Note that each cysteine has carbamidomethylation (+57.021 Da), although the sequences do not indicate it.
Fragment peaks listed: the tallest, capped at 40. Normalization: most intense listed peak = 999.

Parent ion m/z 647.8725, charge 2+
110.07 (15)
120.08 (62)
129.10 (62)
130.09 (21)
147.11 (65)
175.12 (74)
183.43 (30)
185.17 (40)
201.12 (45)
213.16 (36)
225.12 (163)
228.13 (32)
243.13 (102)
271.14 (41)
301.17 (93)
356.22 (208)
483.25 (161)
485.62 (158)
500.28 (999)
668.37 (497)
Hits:
1) [Acetyl]-SLLGTLPAPQQK (confidence 0.90)
Modifications: acetylation on the N-terminus | Formula: C58H99N15O18 | Calculated mass: 1293.7293 Da | Precursor mass error: +0.9 ppm | Cleavages seen: 5 of 11 | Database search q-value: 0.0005 | Neutral mass: 1293.730 Da
Ion assignments: y1 at 147.11 | y4 at 500.28 | y6 at 668.37 | b2 at 243.13 | b3 at 356.22 | y1-H2O at 129.10 | y1-NH3 at 130.09 | y4-NH3 at 483.25 | b2-H2O at 225.12

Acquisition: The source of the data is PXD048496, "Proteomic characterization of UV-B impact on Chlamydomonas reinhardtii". The material is from Chlamydomonas reinhardtii. The protease here was trypsin. Data were collected on Q Exactive HF.